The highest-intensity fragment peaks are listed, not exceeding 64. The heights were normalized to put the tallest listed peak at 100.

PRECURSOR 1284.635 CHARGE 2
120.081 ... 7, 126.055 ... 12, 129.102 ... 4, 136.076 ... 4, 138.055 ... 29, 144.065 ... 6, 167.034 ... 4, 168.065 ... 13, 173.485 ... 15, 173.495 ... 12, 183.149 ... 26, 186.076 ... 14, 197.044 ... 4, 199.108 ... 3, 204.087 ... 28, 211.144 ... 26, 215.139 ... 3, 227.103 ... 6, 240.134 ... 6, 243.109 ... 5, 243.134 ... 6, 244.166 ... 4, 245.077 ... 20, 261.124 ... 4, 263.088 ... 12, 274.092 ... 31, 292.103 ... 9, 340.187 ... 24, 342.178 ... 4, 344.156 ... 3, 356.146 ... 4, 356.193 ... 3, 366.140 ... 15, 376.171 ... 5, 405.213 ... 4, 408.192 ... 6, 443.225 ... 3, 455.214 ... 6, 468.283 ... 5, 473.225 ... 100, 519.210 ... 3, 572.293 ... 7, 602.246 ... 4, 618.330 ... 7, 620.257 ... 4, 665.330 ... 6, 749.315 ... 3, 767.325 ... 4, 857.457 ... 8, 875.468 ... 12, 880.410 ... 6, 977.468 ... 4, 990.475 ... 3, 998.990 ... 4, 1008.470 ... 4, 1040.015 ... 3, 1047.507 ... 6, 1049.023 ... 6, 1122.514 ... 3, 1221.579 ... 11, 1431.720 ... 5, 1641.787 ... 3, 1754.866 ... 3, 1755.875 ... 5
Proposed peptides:
* EKPYFPIPEEYTFIQNVPLED 90%
Elemental formula: C122H174N24O37
Precursor neutral mass: 2567.255 Da
Peptide ends: one end was not made by the enzyme
Order not fixed by the main ion series: E1-F5, P6-I7, P8-F13, Q15-N16, E20-D21
Peaks accounted for:
263.088 → y_2
376.171 → y_3
473.225 → y_4
572.293 → y_5
665.330 → b_5
875.468 → b_7
1641.787 → b_13
1754.866 → b_14
998.990 → b_16++
245.077 → y_2-H2O
455.214 → y_4-H2O
240.134 → b_2-H2O
857.457 → b_7-H2O
990.475 → b_16-NH3++
1040.015 → b_17-NH3++
340.187 → int. IPE
342.178 → int. QNV
356.146 → int. PEE
356.193 → int. IQN
408.192 → int. PYF
519.210 → int. PEEY
618.330 → int. PYFPI
620.257 → int. PEEYT
767.325 → int. PEEYTF
120.081 → imm. F
136.076 → imm. Y
1755.875 → b_14 iso1

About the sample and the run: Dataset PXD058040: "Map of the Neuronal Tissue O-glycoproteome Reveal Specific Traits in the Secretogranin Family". Material from Homo sapiens was analysed. Protease for the digest: trypsin. Instrument and fragmentation method: Orbitrap Fusion, HCD.